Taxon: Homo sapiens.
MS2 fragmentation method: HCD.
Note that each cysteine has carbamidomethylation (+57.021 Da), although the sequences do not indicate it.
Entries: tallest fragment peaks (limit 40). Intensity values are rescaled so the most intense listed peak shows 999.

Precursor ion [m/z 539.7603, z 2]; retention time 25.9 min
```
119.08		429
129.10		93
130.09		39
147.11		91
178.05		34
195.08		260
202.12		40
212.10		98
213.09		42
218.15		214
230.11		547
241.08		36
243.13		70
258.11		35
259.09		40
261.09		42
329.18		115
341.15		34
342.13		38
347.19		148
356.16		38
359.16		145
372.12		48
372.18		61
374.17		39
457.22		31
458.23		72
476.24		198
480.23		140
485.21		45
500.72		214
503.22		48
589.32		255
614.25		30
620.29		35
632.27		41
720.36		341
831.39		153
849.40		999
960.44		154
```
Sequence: TQEMLEEAK 0.99
Chemical formula: C44H75N11O18S | Monoisotopic mass: 1077.5012 Da | From protein: Prefoldin subunit 4 (PFDN4, Q9NQP4) | Position in protein: 83-91 | Neutral mass: 1077.506 Da | Order not shown by the fragments: T1-Q2
What each peak is:
```
119.08		429 ?
129.10		93 y1-H2O+
130.09		39 y1-NH3+
147.11		91 y1+
178.05		34 ?
195.08		260 ?
202.12		40 a2+
212.10		98 b2-H2O+
213.09		42 b2-NH3+
218.15		214 y2+
230.11		547 b2+
241.08		36 internal-EE-H2O
243.13		70 internal-LE
258.11		35 internal-QE
259.09		40 internal-EE
261.09		42 internal-EM
329.18		115 y3-H2O+
341.15		34 b3-H2O+
342.13		38 b3-NH3+
347.19		148 y3+
356.16		38 internal-EML-H2O
359.16		145 b3+
372.12		48 ?
372.18		61 internal-LEE
374.17		39 internal-EML
457.22		31 ?
458.23		72 y4-H2O+
476.24		198 y4+
480.23		140 y8-H2O++
485.21		45 ?
500.72		214 ?
503.22		48 internal-EMLE
589.32		255 y5+
614.25		30 ?
620.29		35 ?
632.27		41 ?
720.36		341 y6+
831.39		153 y7-H2O+
849.40		999 y7+
960.44		154 y8-NH3+
```